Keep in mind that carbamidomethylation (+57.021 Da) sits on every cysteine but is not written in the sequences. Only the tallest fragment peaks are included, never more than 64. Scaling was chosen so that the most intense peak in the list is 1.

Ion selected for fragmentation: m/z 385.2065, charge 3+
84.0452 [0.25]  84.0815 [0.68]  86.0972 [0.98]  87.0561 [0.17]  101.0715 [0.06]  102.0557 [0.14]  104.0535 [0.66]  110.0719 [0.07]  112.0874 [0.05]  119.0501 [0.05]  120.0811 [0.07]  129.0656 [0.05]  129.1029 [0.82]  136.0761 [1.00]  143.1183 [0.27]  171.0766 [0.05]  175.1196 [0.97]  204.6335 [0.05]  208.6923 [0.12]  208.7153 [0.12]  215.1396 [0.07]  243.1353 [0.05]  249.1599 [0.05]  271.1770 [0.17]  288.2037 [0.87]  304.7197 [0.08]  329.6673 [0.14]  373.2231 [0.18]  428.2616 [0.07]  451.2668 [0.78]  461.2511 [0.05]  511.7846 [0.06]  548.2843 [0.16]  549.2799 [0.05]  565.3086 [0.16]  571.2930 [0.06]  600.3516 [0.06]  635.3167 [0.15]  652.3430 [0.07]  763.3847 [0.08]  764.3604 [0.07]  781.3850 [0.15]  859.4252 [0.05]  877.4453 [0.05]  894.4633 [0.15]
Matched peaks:
  175.1196 y1+
  288.2037 y2+
  451.2668 y3+
  565.3086 y4+
  652.3430 y5+
  781.3850 y6+
  894.4633 y7+
  511.7846 y8++
  373.2231 b3+
  271.1770 y2-NH3+
  548.2843 y4-NH3+
  635.3167 y5-NH3+
  764.3604 y6-NH3+
  877.4453 y7-NH3+
  571.2930 b5-H2O+
  215.1396 int. LE-CO
  243.1353 int. LE
  84.0452 Imm-E-H2O
  84.0815 Imm-K-NH3
  86.0972 Imm-L/I
  87.0561 Imm-N
  102.0557 Imm-E
  104.0535 Imm-M
  112.0874 Imm-R-NH3
  136.0761 Imm-Y
Match: MKLESNYLR, confident
Modified residues: none
Mass error: +1.3 ppm
Precursor neutral mass: 1152.598 Da

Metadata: Proteins were subjected to digestion with trypsin. Instrument: Q Exactive; fragmentation: HCD.